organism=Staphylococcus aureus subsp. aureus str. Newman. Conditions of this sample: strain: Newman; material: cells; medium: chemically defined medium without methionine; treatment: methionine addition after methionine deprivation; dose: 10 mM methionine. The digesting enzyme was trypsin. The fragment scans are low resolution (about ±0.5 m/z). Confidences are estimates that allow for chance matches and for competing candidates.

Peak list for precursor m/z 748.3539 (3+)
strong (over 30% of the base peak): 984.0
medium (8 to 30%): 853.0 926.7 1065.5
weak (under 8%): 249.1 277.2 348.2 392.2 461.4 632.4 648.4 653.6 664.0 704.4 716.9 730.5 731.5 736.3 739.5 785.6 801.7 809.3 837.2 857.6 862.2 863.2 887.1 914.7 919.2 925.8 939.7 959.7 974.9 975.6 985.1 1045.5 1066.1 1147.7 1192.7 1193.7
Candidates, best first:
1. IYDFSQYEDVTSQFDNK[+8.0142]K[+8.0142]	fairly high, 90%
Mods: a heavy SILAC label on K17 and a heavy SILAC label on K18
Elemental formula: C88[13C]12H143N19[15N]4O35
Theoretical neutral mass: 2242.0401 Da
Mass error: -0.1 ppm
Explained intensity: 63%
Bonds covered: 6 of 17
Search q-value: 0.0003
Species: Staphylococcus aureus
Observed mass: 2242.040 Da
Residues whose order the peaks leave open: Q6-Y7, E8-K18
Fragment assignments: y(16)++ at 984.0, y(15)++ at 926.7, y(14)++ at 853.0, y(17)++ at 1065.5, a(2) at 249.1, y(13)++ at 809.3, y(11)++ at 664.0, b(2) at 277.2, b(3) at 392.2